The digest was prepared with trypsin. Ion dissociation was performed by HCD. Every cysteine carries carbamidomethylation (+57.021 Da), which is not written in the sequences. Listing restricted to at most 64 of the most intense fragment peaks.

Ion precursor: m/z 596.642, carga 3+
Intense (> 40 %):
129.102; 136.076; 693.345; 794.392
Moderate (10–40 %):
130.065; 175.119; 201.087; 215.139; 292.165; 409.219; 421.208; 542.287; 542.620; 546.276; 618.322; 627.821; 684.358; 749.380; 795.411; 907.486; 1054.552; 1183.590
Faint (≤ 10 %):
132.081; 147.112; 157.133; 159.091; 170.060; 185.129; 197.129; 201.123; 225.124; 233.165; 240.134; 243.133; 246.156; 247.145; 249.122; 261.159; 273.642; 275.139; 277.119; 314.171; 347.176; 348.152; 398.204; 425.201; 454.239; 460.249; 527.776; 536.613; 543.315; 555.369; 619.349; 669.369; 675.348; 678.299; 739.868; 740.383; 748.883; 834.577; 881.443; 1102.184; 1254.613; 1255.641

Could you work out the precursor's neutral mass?
The calculation (m/z − 1.00728) × 3 returns 1786.904 Da.

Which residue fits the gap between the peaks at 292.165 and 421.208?
Peak-to-peak difference 129.043; matches glutamate (E), residue mass 129.043.

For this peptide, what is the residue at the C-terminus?
Arginine, written R.

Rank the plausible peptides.
YKELAEFLTFHYAR
Probability: 99%

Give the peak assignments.
| m/z | ion |
|---|---|
| 794.39 | y6 |
| 693.35 | y5 |
| 136.08 | immonium Y |
| 546.28 | y4 |
| 409.22 | y3 |
| 907.49 | y7 |
| 627.82 | y10++ |
| 1054.55 | y8 |
| 421.21 | b3 |
| 215.14 | int LT |
| 292.17 | b2 |
| 175.12 | y1 |
| 684.36 | y11++ |
| 542.62 | y13+++ 13C |
| 201.09 | int AE |
| 542.29 | y13+++ |
| 1183.59 | y9 |
| 1254.61 | y10 |
| 246.16 | y2 |
| 527.78 | y8++ |
| 243.13 | int EL |
| 233.17 | int FL-CO |
| 748.88 | y12++ |
| 249.12 | int TF |
| 275.14 | b2-NH3 |
| 881.44 | b7 |
| 348.15 | int AEF |
| 197.13 | int LT-H2O |
| 185.13 | int LA |
| 739.87 | y12-H2O++ |
| 157.13 | int LA-CO |
| 314.17 | int ELA |
| 277.12 | int EF |
| 347.18 | y5++ |
| 261.16 | int FL |
| 273.64 | y4++ |
| 225.12 | int EL-H2O |
| 675.35 | y11-H2O++ |
| 454.24 | y7++ |